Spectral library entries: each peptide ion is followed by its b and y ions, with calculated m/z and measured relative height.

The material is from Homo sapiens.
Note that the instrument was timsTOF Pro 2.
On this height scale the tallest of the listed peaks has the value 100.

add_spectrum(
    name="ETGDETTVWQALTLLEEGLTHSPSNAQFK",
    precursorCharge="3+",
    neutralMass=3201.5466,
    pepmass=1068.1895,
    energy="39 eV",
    msms=[(422.240, 33, "y3"), (532.189, 33, "b5"), (734.284, 100, "b7"), (791.405, 43, "y7"), (833.352, 21, "b8"), (936.479, 74, "y17++"), (993.021, 81, "y18++"), (1019.432, 54, "b9"), (1028.539, 22, "y19++"), (1092.568, 47, "y20++"), (1185.608, 42, "y21++"), (1235.142, 34, "y22++"), (1285.666, 51, "y23++"), (1336.190, 41, "y24++"), (1486.735, 64, "y27++")]
)

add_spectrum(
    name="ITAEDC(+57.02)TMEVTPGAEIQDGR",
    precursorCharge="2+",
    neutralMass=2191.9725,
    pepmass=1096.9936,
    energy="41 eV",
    msms=[(475.226, 56, "y4"), (530.246, 69, "b5"), (588.310, 100, "y5"), (690.276, 55, "b6"), (717.353, 58, "y6"), (788.390, 94, "y7"), (791.324, 53, "b7"), (922.365, 27, "b8"), (942.464, 37, "y9"), (1043.512, 40, "y10"), (1051.407, 57, "b9"), (1142.580, 63, "y11"), (1150.475, 51, "b10"), (1251.523, 11, "b11"), (1402.663, 10, "y13")]
)

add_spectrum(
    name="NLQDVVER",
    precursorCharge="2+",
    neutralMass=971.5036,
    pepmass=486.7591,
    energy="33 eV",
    msms=[(304.162, 100, "y2"), (403.230, 36, "y3"), (502.298, 45, "y4"), (617.325, 44, "y5"), (745.384, 97, "y6"), (858.468, 5, "y7")]
)

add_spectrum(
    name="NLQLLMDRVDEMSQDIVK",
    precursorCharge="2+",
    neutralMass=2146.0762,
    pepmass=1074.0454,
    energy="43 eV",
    msms=[(356.193, 100, "b3"), (359.265, 30, "y3"), (820.423, 19, "y7"), (828.428, 30, "b7"), (949.466, 8, "y8"), (1064.493, 32, "y9"), (1083.598, 18, "b9"), (1198.625, 61, "b10")]
)

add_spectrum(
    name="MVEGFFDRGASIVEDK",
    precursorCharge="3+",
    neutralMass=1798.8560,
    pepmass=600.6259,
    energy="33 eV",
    msms=[(262.140, 58, "y2"), (360.159, 27, "b3"), (490.251, 63, "y4"), (545.280, 54, "y10++"), (692.349, 56, "y12++"), (720.859, 43, "y13++"), (761.404, 85, "y7"), (785.381, 83, "y14++"), (818.425, 58, "y8"), (834.915, 100, "y15++")]
)

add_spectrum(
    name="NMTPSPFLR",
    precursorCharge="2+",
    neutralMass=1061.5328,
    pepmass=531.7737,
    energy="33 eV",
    msms=[(288.203, 13, "y2"), (347.138, 53, "b3"), (435.271, 42, "y3"), (532.324, 37, "y4"), (619.356, 45, "y5"), (716.409, 100, "y6"), (817.457, 37, "y7"), (948.497, 24, "y8")]
)

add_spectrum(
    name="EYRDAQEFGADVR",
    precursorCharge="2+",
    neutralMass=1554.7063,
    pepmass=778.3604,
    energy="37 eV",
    msms=[(274.187, 100, "y2"), (635.278, 31, "b5"), (664.341, 43, "y6"), (763.337, 59, "b6"), (793.384, 16, "y7"), (1282.533, 37, "b11"), (1381.602, 13, "b12")]
)

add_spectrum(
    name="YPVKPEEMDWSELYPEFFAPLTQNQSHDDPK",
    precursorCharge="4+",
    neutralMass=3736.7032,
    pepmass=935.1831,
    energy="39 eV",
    msms=[(244.166, 22, "y2"), (261.123, 60, "b2"), (488.287, 29, "b4"), (534.739, 44, "y9++"), (545.250, 30, "b9++"), (611.278, 14, "y5"), (641.805, 62, "y11++"), (681.805, 31, "b11++"), (690.331, 46, "y12++"), (725.850, 28, "y13++"), (746.327, 100, "b12++"), (802.869, 40, "b13++"), (872.918, 55, "y15++"), (884.400, 45, "b14++"), (974.465, 38, "b8"), (985.966, 49, "y17++"), (1067.497, 43, "y18++"), (1089.492, 14, "b9"), (1180.035, 21, "b19++"), (1188.561, 10, "y20++"), (1379.655, 11, "y12"), (1604.730, 5, "b13")]
)

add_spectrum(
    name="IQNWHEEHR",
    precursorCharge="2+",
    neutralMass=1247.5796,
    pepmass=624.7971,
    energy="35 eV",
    msms=[(312.178, 56, "y2"), (441.220, 32, "y3"), (542.272, 59, "b4"), (570.263, 60, "y4"), (707.322, 43, "y5"), (808.374, 49, "b6"), (893.401, 62, "y6"), (937.416, 52, "b7"), (1007.444, 100, "y7"), (1074.475, 30, "b8"), (1135.503, 22, "y8")]
)

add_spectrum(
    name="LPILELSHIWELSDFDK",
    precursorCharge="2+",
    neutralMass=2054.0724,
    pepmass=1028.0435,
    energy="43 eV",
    msms=[(324.228, 100, "b3"), (524.235, 76, "y4"), (679.439, 82, "b6"), (1039.473, 27, "y8"), (1152.557, 71, "y9"), (1289.616, 25, "y10"), (1618.775, 38, "y13")]
)

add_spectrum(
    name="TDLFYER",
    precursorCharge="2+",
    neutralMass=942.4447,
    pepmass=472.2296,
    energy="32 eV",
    msms=[(304.162, 23, "y2"), (467.225, 50, "y3"), (614.293, 100, "y4"), (727.377, 50, "y5"), (842.404, 28, "y6")]
)

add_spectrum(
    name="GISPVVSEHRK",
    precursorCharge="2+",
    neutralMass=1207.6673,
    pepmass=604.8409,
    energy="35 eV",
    msms=[(258.145, 100, "b3"), (440.273, 88, "y3"), (656.347, 61, "y5"), (755.416, 39, "y6"), (951.537, 79, "y8"), (1062.569, 43, "b10")]
)

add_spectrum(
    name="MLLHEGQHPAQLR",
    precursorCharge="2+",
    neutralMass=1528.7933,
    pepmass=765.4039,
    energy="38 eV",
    msms=[(245.132, 100, "b2"), (584.352, 14, "y5"), (624.317, 39, "b5"), (721.410, 35, "y6"), (849.469, 22, "y7"), (906.490, 39, "y8"), (946.456, 28, "b8"), (1035.533, 5, "y9"), (1172.592, 31, "y10"), (1355.689, 5, "b12")]
)